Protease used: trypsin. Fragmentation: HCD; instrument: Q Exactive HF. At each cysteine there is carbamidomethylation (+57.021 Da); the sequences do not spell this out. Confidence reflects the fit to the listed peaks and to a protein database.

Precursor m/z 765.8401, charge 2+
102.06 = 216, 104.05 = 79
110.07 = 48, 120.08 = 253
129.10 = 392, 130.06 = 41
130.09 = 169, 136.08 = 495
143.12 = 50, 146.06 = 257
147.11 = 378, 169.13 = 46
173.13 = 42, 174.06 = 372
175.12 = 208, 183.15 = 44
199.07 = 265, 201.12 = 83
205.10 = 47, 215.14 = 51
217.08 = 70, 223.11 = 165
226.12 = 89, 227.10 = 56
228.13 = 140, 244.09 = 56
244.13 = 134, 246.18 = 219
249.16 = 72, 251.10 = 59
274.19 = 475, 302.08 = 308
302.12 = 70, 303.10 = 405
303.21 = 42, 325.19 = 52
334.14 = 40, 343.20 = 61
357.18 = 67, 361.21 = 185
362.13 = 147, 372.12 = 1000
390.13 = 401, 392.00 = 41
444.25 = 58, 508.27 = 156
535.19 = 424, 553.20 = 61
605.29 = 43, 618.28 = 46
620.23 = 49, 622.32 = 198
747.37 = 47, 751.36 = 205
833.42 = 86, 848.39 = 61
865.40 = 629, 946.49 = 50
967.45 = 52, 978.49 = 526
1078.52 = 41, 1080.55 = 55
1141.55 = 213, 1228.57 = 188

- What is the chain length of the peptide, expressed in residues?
  12 residues.

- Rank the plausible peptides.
  (+42.01)-MESYLNENFDVK, probability 0.99

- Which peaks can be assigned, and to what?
  102.06 [E immonium], 104.05 [M immonium], 120.08 [F immonium], 129.10 [y1-H2O], 130.09 [y1-NH3], 136.08 [Y immonium], 146.06 [a1], 147.11 [y1], 174.06 [b1], 199.07 [int. ES-H2O], 217.08 [int. ES], 223.11 [int. SY-CO], 228.13 [int. LN], 244.09 [int. NE], 246.18 [y2], 251.10 [int. SY], 303.10 [b2], 343.20 [y3-H2O], 357.18 [int. LNE], 361.21 [y3], 362.13 [a3], 372.12 [b3-H2O], 390.13 [b3], 508.27 [y4], 535.19 [b4-H2O], 553.20 [b4], 605.29 [y5-NH3], 622.32 [y5], 751.36 [y6], 865.40 [y7], 978.49 [y8], 1141.55 [y9], 1228.57 [y10]

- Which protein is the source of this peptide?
  Calcium-transporting ATPase 2, plasma membrane-type (ACA2, O81108), residues 1 to 12.

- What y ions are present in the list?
  y1, y2, y3, y4, y5, y6, y7, y8, y9 and y10.

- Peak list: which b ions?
  b1, b2, b3 and b4.